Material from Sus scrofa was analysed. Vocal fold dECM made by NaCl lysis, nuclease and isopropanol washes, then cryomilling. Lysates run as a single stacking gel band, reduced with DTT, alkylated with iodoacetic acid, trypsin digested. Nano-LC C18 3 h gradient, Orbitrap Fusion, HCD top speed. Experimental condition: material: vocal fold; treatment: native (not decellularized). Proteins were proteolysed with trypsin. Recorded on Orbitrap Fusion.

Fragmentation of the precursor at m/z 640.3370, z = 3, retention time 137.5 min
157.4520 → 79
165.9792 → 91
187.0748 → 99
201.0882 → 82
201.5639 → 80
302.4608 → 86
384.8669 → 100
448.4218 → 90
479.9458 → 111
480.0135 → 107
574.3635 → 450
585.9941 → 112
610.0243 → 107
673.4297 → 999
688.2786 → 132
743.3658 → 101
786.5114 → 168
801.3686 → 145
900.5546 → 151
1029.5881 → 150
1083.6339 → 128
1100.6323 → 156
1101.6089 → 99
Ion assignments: 574.3635 y5, 673.4297 y6 +V, 786.5114 y7 +I, 900.5546 y8 +N, 1029.5881 y9 +E, 1100.6323 y10 +A, 187.0748 b2 +AD, 688.2786 b7-H2O, 801.3686 b8-H2O, 201.0882 int. AE
Proposed peptide: ADSTTETIAENIVSNILK
Certainty: 0.90
Modifications: none | Chemical formula: C81H139N21O32 | Monoisotopic mass: 1917.9895 Da | Intensity explained: 66% | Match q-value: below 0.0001 | Observed mass: 1917.989 Da